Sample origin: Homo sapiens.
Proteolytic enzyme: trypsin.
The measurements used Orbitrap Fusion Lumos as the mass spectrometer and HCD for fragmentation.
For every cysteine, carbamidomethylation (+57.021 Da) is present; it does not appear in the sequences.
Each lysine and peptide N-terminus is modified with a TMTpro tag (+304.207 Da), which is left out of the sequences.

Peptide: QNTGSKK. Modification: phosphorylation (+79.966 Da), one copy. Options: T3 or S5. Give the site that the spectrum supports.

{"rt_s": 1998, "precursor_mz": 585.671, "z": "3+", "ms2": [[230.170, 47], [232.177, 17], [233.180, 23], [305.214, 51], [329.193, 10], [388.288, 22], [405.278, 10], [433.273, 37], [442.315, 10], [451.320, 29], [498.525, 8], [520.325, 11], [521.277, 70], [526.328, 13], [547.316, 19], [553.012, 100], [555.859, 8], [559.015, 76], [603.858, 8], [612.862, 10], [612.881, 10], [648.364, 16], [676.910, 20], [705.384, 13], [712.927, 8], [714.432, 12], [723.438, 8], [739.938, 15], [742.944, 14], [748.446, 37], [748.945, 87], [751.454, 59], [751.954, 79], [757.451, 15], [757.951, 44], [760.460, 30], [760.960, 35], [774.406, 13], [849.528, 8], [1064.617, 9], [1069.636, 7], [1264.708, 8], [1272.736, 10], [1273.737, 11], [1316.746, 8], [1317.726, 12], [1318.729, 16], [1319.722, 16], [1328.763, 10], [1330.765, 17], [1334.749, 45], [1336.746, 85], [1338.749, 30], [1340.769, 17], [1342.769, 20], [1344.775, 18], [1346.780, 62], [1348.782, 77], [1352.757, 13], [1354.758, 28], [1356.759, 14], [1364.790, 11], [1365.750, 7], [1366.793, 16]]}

A fit to b3 at 648.364 and b4 at 705.384 is obtained with S5 and not with T3. The peptide is QNTGS[Phospho]KK; the site is S5.

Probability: 0.95
What each peak is: 553.012 = parent-H3PO4(3+) | 305.214 = cleaved tag | 433.273 = b1 | 451.320 = y1 | 547.316 = b2 | 648.364 = b3 | 774.406 = b5-H3PO4 | 705.384 = b4 | 612.881 = y6-H3PO4(2+) | 405.278 = a1 | 442.315 = y2(2+) | 555.859 = y5-H3PO4(2+) | 603.858 = b6-H3PO4(2+)